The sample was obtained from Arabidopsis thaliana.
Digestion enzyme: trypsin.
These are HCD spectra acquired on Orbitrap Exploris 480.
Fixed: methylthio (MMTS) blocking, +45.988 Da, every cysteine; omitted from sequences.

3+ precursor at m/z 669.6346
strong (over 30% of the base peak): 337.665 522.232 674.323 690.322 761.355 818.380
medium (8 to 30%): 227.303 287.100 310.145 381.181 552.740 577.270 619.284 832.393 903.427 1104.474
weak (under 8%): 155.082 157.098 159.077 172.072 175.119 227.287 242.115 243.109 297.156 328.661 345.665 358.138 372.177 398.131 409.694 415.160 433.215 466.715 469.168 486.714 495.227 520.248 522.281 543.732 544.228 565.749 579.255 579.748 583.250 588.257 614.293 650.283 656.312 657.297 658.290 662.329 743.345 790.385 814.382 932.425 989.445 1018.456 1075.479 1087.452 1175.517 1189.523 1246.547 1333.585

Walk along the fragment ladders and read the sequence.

For the precursor at m/z 669.6346 in charge state 3+, the neutral mass is 2005.882 Da.

The y ladder begins at 19.018 (water plus a proton) and is read from the C-terminus:
y1 175.119: +156.101 = R
y ion 433.215: +258.096 = possibly E + E
y ion 520.248: +87.033 = S
y ion 577.270: +57.022 = G
y ion 674.323: +97.053 = P
y ion 761.355: +87.032 = S
y ion 832.393: +71.038 = A
y ion 903.427: +71.034 = A
y ion 1018.456: +115.029 = D
y ion 1075.479: +57.023 = G
y ion 1189.523: +114.044 = N
Gap between the last y ion and the whole peptide (MH+): 817.37 = residues not identified by this step

b series (read from the N-terminus; start 1.007, a proton):
b ion 522.232: +521.225 = residues not identified by this step
b ion 619.284: +97.052 = P
b ion 690.322: +71.038 = A
b ion 818.380: +128.058 = Q
b ion 932.425: +114.045 = N
b ion 989.445: +57.020 = G
b ion 1104.474: +115.029 = D
b ion 1175.517: +71.043 = A
b ion 1246.547: +71.030 = A
b ion 1333.585: +87.038 = S

Together the steps give (521.225 Da)PAQNGDAASPGS(258.096 Da)R, with each open stretch written as its mass.

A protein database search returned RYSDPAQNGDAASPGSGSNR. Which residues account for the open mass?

RYSD weighs 521.223, for the gap of 521.225.
GSN weighs 258.096, for the gap of 258.096.
Total: 2005.884 Da calculated, 2005.882 Da from the precursor.

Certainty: 0.99
Peaks accounted for: 175.119 (y1); 433.215 (y4); 520.248 (y5); 577.270 (y6); 674.323 (y7); 337.665 (y7(2+)); 761.355 (y8); 381.181 (y8(2+)); 832.393 (y9); 903.427 (y10); 1018.456 (y11); 1075.479 (y12); 1189.523 (y13); 743.345 (y16(2+)); 522.232 (b4); 619.284 (b5); 310.145 (b5(2+)); 690.322 (b6); 345.665 (b6(2+)); 818.380 (b7); 409.694 (b7(2+)); 932.425 (b8); 466.715 (b8(2+)); 989.445 (b9); 495.227 (b9(2+)); 1104.474 (b10); 552.740 (b10(2+)); 1175.517 (b11); 588.257 (b11(2+)); 1246.547 (b12); 1333.585 (b13); 656.312 (y7-H2O); 657.297 (y7-NH3); 328.661 (y7-H2O(2+)); 372.177 (y8-H2O(2+)); 814.382 (y9-H2O); 650.283 (y14-H2O(2+)); 486.714 (b9-NH3(2+)); 1087.452 (b10-NH3); 543.732 (b10-H2O(2+)); 544.228 (b10-NH3(2+)); 579.255 (b11-H2O(2+)); 579.748 (b11-NH3(2+)); 658.290 (b13-H2O(2+)); 662.329 (a6); 790.385 (a7); 155.082 (PG internal); 159.077 (AS internal); 172.072 (NG internal); 242.115 (SPG internal); 243.109 (QN internal); 287.100 (NGD internal); 297.156 (PAQ internal); 358.138 (NGDA internal); 415.160 (QNGD internal); 583.250 (PAQNGD internal)